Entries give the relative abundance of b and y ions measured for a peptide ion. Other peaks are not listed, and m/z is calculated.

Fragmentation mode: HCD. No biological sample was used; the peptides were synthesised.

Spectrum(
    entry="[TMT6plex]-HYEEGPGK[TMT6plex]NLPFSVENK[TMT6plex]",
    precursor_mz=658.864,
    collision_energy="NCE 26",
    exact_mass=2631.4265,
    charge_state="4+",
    mz=np.array([376.276, 423.203, 490.319, 490.930, 525.295, 528.624, 560.975, 609.998, 619.361, 639.009, 678.869, 718.430, 735.891, 788.378, 792.433, 805.462, 845.399, 914.493, 958.009, 1049.583]),
    intensity=np.array([0.25, 0.08, 0.67, 0.33, 0.17, 1.00, 0.08, 0.08, 0.83, 0.08, 0.08, 0.17, 0.17, 0.08, 0.92, 0.17, 0.08, 0.08, 0.08, 0.08]),
    assignment=["y1", "b5^2", "y2", "b9^3", "y7^2", "b10^3", "b11^3", "b12^3", "y3", "b13^3", "b8^2", "y4", "b9^2", "b4", "b10^2", "y5", "b5", "b12^2", "b13^2", "y7"]
)

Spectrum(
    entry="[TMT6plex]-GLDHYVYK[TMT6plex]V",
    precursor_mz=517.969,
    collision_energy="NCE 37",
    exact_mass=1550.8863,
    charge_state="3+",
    mz=np.array([326.684, 400.276, 408.216, 457.750, 475.344, 515.303, 638.407, 652.362, 737.476, 815.425, 900.539]),
    intensity=np.array([0.77, 0.06, 0.19, 0.05, 0.24, 1.00, 0.55, 0.50, 0.28, 0.03, 0.06]),
    assignment=["b4^2", "b2", "b5^2", "b6^2", "y2", "b3", "y3", "b4", "y4", "b5", "y5"]
)

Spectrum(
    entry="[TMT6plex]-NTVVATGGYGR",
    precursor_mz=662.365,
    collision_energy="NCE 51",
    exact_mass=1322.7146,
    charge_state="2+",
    mz=np.array([175.119, 232.140, 344.213, 395.204, 445.261, 452.225, 509.247, 544.329, 610.294, 643.398, 681.331, 714.435, 780.400, 872.504, 879.468]),
    intensity=np.array([0.64, 0.14, 0.74, 0.07, 1.00, 0.07, 0.14, 0.78, 0.05, 0.37, 0.09, 0.14, 0.07, 0.03, 0.06]),
    assignment=["y1", "y2", "b1", "y3", "b2", "y4", "y5", "b3", "y6", "b4", "y7", "b5", "y8", "b7", "y9"]
)

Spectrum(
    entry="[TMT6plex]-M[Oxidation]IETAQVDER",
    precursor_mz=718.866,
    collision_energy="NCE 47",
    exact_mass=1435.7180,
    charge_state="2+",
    mz=np.array([175.119, 304.162, 377.206, 419.188, 490.290, 518.257, 619.332, 646.315, 717.353, 720.380, 818.400, 947.443, 1060.527]),
    intensity=np.array([0.47, 1.00, 0.05, 0.03, 0.02, 0.02, 0.02, 0.02, 0.10, 0.02, 0.06, 0.03, 0.03]),
    assignment=["y1", "y2", "b1", "y3", "b2", "y4", "b3", "y5", "y6", "b4", "y7", "y8", "y9"]
)

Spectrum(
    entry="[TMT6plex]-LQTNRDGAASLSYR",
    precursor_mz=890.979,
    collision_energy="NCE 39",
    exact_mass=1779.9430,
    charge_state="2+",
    mz=np.array([175.119, 338.182, 343.254, 425.214, 471.313, 538.298, 543.299, 572.361, 605.302, 622.333, 625.330, 678.875, 686.403, 696.367, 722.391, 767.405, 803.923, 824.426, 842.505, 939.453, 957.531]),
    intensity=np.array([1.00, 0.11, 0.46, 0.13, 0.36, 0.09, 0.05, 0.11, 0.08, 0.25, 0.07, 0.11, 0.13, 0.06, 0.27, 0.06, 0.21, 0.97, 0.11, 0.15, 0.31]),
    assignment=["y1", "y2", "b1", "y3", "b2", "y4", "b8^2", "b3", "y11^2", "b10^2", "y5", "b11^2", "b4", "y6", "b12^2", "y7", "b13^2", "y8", "b5", "y9", "b6"]
)

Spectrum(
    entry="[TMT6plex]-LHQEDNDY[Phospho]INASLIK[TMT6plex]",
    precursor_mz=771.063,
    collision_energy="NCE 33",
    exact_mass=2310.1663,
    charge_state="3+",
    mz=np.array([343.254, 369.211, 376.276, 426.724, 480.313, 483.746, 489.360, 541.259, 602.444, 608.372, 662.774, 689.476, 719.316, 737.414, 760.513, 811.856, 852.441, 874.556, 966.484, 987.640, 1081.511, 1324.541, 1437.625]),
    intensity=np.array([0.07, 0.02, 0.44, 0.02, 0.09, 0.07, 0.52, 0.58, 0.23, 0.06, 1.00, 0.39, 0.14, 0.05, 0.19, 0.17, 0.07, 0.28, 0.04, 0.05, 0.04, 0.04, 0.04]),
    assignment=["b1", "b4^2", "y1", "b5^2", "b2", "b6^2", "y2", "b7^2", "y3", "b3", "b8^2", "y4", "b9^2", "b4", "y5", "b11^2", "b5", "y6", "b6", "y7", "b7", "b8", "b9"]
)

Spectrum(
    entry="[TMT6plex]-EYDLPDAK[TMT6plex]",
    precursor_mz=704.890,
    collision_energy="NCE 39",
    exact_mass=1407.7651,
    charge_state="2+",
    mz=np.array([330.200, 359.213, 376.276, 447.313, 522.276, 562.340, 637.303, 659.393, 750.387, 772.477, 847.440, 887.504, 962.467, 1033.504, 1050.567]),
    intensity=np.array([0.01, 0.42, 0.20, 0.75, 0.11, 0.05, 1.00, 0.40, 0.18, 0.15, 0.01, 0.03, 0.10, 0.02, 0.03]),
    assignment=["y4^2", "b1", "y1", "y2", "b2", "y3", "b3", "y4", "b4", "y5", "b5", "y6", "b6", "b7", "y7"]
)

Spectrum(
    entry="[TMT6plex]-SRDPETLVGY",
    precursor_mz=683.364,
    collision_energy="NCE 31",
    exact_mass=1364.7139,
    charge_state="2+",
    mz=np.array([182.081, 239.103, 338.171, 407.716, 458.240, 514.782, 564.317, 588.330, 592.827, 778.398, 814.426, 915.473, 1028.557, 1127.626, 1184.647]),
    intensity=np.array([0.17, 0.22, 0.05, 0.16, 0.27, 0.87, 1.00, 0.41, 0.56, 0.12, 0.09, 0.13, 0.47, 0.17, 0.08]),
    assignment=["y1", "y2", "y3", "b5^2", "b6^2", "b7^2", "b8^2", "b3", "b9^2", "y7", "b5", "b6", "b7", "b8", "b9"]
)